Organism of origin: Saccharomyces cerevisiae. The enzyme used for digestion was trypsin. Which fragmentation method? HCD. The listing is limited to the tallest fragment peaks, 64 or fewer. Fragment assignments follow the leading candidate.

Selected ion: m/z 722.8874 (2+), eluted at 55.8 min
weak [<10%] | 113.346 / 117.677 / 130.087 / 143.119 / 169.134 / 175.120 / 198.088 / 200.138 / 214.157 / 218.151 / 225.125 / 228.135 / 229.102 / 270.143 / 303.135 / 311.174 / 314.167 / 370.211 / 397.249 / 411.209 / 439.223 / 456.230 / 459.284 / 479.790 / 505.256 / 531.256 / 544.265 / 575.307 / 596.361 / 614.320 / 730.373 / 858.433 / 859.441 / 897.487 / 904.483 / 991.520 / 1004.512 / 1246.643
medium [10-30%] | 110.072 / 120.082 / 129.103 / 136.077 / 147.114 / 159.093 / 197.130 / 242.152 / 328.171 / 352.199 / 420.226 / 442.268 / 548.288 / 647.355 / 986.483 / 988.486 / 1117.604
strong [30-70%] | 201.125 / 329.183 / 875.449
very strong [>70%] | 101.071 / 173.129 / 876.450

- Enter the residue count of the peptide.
  12 amino acid residues.

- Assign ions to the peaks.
  Q immonium = 101.071 | y1-H2O = 129.103 | y1-NH3 = 130.087 | y1 = 147.114 | W immonium = 159.093 | a2 = 173.129 | b2 = 201.125 | int. LQ-CO = 214.157 | int. VQ = 228.135 | int. PM = 229.102 | int. LQ = 242.152 | b3-H2O = 311.174 | int. PMV = 328.171 | b3 = 329.183 | int. QLQ = 370.211 | y3 = 420.226 | b4 = 442.268 | int. QPMV = 456.230 | y4-NH3 = 531.256 | y4 = 548.288 | y10-NH3^2 = 614.320 | y5 = 647.355 | y7 = 875.449 | b8 = 897.487 | y8-NH3 = 986.483

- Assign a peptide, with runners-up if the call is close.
  SLQLQPMVQSWK
P(correct): 99%